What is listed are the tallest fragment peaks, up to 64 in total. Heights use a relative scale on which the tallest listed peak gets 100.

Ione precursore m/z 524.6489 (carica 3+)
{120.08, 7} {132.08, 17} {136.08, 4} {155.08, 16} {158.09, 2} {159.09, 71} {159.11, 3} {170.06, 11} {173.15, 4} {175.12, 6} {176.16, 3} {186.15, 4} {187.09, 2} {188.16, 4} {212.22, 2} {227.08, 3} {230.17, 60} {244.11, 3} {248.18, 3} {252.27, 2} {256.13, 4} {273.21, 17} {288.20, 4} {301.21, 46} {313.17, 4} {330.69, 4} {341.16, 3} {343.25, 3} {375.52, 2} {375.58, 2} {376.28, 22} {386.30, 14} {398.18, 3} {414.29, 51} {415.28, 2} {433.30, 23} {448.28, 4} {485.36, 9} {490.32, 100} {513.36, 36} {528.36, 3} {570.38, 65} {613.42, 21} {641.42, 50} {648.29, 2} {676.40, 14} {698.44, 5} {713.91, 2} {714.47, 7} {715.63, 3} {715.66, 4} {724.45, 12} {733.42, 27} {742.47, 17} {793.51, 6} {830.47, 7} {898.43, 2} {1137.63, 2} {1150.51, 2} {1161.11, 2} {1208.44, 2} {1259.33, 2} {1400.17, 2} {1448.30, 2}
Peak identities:
376.28 → y1
433.30 → y2
490.32 → y3
676.40 → y4
733.42 → y5
830.47 → y6
301.21 → b1
414.29 → b2
513.36 → b3
570.38 → b4
641.42 → b5
742.47 → b6
724.45 → b6-H2O
273.21 → a1
386.30 → a2
485.36 → a3
613.42 → a5
714.47 → a6
155.08 → internal PG
244.11 → internal GW
256.13 → internal TPG
341.16 → internal PGW
398.18 → internal PGWG
159.09 → imm(W)
230.17 → cleaved tag
Rank 1: [TMT6plex]-ALVGATPGWGGK[TMT6plex]
Confidence: 90%
Elemental formula: C67[13C]8H120N16[15N]2O18; Precursor error: +0.7 ppm; Cleavages seen: 11 of 11; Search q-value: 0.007; From protein: glutamate dehydrogenase [NAD(P)(+)] (A0A289YHG5); Precursor neutral mass: 1570.925 Da

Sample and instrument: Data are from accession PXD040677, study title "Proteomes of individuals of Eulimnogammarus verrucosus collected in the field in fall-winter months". Organism of origin: Eulimnogammarus verrucosus. Sample conditions: material: whole body; setting: lake littoral, field collected. Enzymatic digestion was performed using trypsin. The instrument in this experiment was Q Exactive HF. Fragments with a clear isotope pattern were recalculated as singly charged ions.